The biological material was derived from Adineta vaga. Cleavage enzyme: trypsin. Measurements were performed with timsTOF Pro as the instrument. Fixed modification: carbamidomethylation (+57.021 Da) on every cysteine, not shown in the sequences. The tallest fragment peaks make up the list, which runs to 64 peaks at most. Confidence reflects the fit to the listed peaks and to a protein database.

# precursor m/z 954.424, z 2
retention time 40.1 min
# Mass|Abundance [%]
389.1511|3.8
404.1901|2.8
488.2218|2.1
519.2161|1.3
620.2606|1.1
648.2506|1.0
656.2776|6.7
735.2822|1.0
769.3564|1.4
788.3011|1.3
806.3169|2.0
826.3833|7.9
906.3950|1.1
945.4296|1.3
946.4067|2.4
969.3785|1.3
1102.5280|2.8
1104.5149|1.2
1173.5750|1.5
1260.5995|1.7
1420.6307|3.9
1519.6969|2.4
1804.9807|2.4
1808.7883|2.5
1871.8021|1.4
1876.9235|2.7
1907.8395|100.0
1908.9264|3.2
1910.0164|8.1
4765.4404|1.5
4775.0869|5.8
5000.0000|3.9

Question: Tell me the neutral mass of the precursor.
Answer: The value is 1906.833 Da, the product of (m/z − 1.00728) and 2.

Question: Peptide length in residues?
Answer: Residues: 16.

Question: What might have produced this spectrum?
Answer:
* VCEVCSAYLGIHDNDR (confidence 0.99)

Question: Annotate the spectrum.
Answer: 389.1511 = b3; 404.1901 = y3; 488.2218 = b4; 519.2161 = y4; 648.2506 = b5; 656.2776 = y5; 735.2822 = b6; 769.3564 = y6; 788.3011 = b7-H2O; 806.3169 = b7; 826.3833 = y7; 945.4296 = precursor-H2O^2; 969.3785 = b8; 1102.5280 = y9; 1173.5750 = y10; 1260.5995 = y11; 1420.6307 = y12; 1519.6969 = y13; 1808.7883 = y15; 1907.8395 = precursor